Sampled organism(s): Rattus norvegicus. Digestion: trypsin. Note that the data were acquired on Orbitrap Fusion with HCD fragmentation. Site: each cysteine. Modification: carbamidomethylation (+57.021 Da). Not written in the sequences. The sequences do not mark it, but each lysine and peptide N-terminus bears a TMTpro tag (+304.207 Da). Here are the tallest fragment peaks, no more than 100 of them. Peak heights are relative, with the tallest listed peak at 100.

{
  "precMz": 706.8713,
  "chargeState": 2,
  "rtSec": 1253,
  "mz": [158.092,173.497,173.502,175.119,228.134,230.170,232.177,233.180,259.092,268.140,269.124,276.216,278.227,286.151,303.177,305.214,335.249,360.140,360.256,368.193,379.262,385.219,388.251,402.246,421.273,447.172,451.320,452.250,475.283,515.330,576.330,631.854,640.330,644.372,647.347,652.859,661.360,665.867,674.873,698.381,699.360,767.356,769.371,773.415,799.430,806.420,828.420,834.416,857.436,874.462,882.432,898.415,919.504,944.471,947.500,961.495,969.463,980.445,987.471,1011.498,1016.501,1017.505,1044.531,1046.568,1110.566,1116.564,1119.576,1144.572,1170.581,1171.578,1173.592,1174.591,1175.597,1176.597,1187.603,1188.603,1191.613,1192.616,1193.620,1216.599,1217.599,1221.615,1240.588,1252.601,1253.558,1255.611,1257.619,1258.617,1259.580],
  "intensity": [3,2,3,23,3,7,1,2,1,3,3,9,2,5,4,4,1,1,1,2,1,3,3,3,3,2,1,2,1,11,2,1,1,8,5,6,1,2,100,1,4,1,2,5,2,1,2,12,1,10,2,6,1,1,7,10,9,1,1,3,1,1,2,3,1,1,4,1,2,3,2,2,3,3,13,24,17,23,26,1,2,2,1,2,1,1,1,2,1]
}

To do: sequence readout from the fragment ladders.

Precursor m/z = 706.8713, charge = 2+, neutral mass = 1411.728 Da.

y ions read from the C-terminal end; the starting point is water plus a proton (19.018):
y1 175.119: +156.101 = R
y2 303.177: +128.058 = Q
y3 402.246: +99.069 = V
y4 515.330: +113.084 = L/I
y5 644.372: +129.042 = E
y6 773.415: +129.043 = E
y7 874.462: +101.047 = T
y8 961.495: +87.033 = S
Intact peptide (MH+) less the final y ion: 451.24 = M(+15.99) with the terminal +304.21

We read the b series from the N-terminus, starting from a proton (1.007):
b1 452.250: +451.243 = M(+15.99) with the terminal +304.21
b3 640.330: +188.080 = a gap, perhaps G + M, or S + T
b4 769.371: +129.041 = E
b5 898.415: +129.044 = E
b6 1011.498: +113.083 = L/I
b7 1110.566: +99.068 = V
From the last b ion to the whole peptide (MH+, less water): 284.16 = a gap, perhaps Q + R

It matches M[Oxidation]STEEIVQR, which is 1411.730 Da by calculation. These steps cannot tell L from I.

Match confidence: very strong, 99%
Peaks accounted for: y1 at 175.119, y2 at 303.177, y3 at 402.246, y4 at 515.330, y5 at 644.372, y6 at 773.415, y7 at 874.462, y8 at 961.495, b1 at 452.250, b3 at 640.330, b4 at 769.371, b5 at 898.415, b6 at 1011.498, b7 at 1110.566, y1-NH3 at 158.092, y2-NH3 at 286.151, y3-NH3 at 385.219, y7-NH3 at 857.436, y8-NH3 at 944.471, b2-CH4SO at 475.283, b3-CH4SO at 576.330, b5-CH4SO at 834.416, b6-CH4SO at 947.500, b7-CH4SO at 1046.568, precursor-CH4SO++ at 674.873, internal TEE at 360.140, internal STEE at 447.172, whole tag at 305.214